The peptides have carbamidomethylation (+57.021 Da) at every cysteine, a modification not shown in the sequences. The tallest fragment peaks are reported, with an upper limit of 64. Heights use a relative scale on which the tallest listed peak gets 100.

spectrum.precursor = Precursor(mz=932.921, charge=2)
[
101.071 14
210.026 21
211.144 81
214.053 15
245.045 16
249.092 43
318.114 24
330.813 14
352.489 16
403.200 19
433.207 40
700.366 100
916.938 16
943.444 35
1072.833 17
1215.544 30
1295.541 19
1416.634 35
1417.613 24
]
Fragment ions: y3+ +EER 433.207, y6+ +PAV 700.366, y8+ +NE 943.444, y11+ +GSQ 1215.544, y13+ +NS 1416.634, b2+ +TM(ox) 249.092, b3-H2O+ 318.114, Imm-Q 101.071
Match: TM(ox)SLNSGSQNEPAVEER [probable]
Modifications: oxidation on M2
Monoisotopic mass: 1863.8269 Da
Matched intensity: 55%
Bond coverage: 6 of 16
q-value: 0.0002
Measured neutral mass: 1863.827 Da
Stretches of unproven order: T1-M2, S3-L4, N5-S6, G7-Q9, N10-E11, P12-V14, E15-R17

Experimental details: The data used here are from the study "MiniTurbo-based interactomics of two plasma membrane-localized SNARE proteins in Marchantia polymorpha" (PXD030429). Species: Marchantia polymorpha. The protein sample was treated with trypsin for digestion. MS instrument: Q Exactive | fragmentation: HCD.